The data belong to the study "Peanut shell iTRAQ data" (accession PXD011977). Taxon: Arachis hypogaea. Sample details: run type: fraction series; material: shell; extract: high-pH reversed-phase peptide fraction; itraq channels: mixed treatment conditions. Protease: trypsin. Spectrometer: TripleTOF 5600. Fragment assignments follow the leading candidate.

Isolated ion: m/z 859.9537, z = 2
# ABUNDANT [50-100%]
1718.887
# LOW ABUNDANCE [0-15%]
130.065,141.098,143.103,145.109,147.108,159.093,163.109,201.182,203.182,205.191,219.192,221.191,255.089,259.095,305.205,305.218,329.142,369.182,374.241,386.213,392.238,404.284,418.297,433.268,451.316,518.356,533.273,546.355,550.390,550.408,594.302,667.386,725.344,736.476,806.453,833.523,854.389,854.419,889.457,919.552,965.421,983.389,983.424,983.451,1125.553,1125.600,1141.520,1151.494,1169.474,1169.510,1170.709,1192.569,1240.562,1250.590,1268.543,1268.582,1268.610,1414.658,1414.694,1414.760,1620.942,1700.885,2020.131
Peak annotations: 451.316 [y1], 550.390 [y2], 736.476 [y3], 1125.600 [y6], 392.238 [b1], 594.302 [b3], 725.344 [b4], 854.389 [b5], 983.424 [b6], 1169.510 [b7], 1268.582 [b8], 965.421 [b6-H2O], 1151.494 [b7-H2O], 1250.590 [b8-H2O], 1141.520 [a7], 1718.887 [precursor], 159.093 [immonium W]
Likeliest peptide: [+304.2054]-SSDMEEWVK[+304.2054]
Probability: 99%
Other contenders: n/a
Molecular formula: C61[13C]14H119N17[15N]2O24S
Explained intensity: 56%